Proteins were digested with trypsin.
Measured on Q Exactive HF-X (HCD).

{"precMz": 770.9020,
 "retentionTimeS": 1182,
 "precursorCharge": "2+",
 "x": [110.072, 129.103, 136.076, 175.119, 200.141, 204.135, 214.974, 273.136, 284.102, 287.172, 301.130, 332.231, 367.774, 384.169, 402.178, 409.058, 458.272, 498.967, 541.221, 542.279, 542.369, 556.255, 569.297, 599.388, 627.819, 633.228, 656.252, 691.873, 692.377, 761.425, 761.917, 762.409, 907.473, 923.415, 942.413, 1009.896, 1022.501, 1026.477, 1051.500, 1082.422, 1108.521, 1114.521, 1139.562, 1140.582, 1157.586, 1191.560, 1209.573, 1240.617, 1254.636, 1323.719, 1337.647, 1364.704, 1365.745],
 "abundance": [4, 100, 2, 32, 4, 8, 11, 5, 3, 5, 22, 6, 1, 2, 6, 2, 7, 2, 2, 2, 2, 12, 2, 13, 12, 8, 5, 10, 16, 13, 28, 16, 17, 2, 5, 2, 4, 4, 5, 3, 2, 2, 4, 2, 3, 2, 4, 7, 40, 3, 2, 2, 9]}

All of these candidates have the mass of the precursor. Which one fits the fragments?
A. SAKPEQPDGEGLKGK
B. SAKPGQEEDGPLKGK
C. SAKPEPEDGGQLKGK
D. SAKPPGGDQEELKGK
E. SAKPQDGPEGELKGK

(B)
Count the b and y ions that match: 9 for A, 13 for B, 9 for C, 9 for D and 9 for E.

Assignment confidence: almost certain, 99%
Peak labels: y1-H2O = 129.103; y12 = 1254.636; y13++ 13C = 692.377; y6 = 599.388; y12++ = 627.819; y13++ = 691.873; y2 = 204.135; y3 = 332.231; int PGQEED = 656.252; b9 = 942.413; b3 = 287.172; y11-H2O = 1139.562; b12 = 1209.573; y11 = 1157.586; b13 = 1337.647; b12-H2O = 1191.560; y5 = 542.369; y13-H2O = 1364.704; b6 = 569.297; y10-NH3++ = 542.279